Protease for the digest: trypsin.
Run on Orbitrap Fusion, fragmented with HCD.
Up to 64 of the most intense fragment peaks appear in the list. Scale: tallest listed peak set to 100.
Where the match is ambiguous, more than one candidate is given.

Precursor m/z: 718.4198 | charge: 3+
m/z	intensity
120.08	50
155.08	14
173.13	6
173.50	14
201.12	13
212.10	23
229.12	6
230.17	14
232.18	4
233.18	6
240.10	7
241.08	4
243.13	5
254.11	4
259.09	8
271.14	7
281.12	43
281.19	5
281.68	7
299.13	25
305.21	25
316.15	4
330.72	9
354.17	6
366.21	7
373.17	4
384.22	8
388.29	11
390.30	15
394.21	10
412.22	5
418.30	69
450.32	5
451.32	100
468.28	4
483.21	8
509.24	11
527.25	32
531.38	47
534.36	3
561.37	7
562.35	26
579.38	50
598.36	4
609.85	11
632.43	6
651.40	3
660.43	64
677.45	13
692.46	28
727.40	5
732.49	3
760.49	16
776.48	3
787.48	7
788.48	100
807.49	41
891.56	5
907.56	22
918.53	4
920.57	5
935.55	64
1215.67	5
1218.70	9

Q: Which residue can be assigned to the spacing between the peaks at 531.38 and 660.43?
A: Difference 129.05, in line with glutamate (E) (residue mass 129.04).

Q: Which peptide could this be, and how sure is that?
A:
1) (+304.21)-ILEQFPGGSIDLQK(+304.21) | 99%

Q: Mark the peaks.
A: b_4 at 788.48, y_1 at 451.32, b_1 at 418.30, b_5 at 935.55, b_3 at 660.43, immonium F at 120.08, y_2 at 579.38, b_2 at 531.38, y_4 at 807.49, PGGSID internal at 527.25, y_3 at 692.46, y_2-17 at 562.35, PGGS internal at 299.13, intact tag at 305.21, PGG internal at 212.10, a_5 at 907.56, a_4 at 760.49, a_1 at 390.30, PG internal at 155.08, SI internal at 201.12, y_9^2 at 609.85, y_9 at 1218.70, y_2-17^2 at 281.68, y_2-18 at 561.37, a_3 at 632.43, SI-28 internal at 173.13, ID internal at 229.12, y_5 at 920.57, b_9-18 at 1215.67, PGGSI internal at 412.22, LE internal at 243.13, SID internal at 316.15, b_5-17 at 918.53, GSID internal at 373.17

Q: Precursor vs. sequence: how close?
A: Using the theoretical m/z of 718.4202, one obtains an error of -0.6 ppm.

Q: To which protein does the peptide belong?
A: Ethylmalonyl-CoA decarboxylase (Echdc1, Q6AYG5), residues 38 to 51.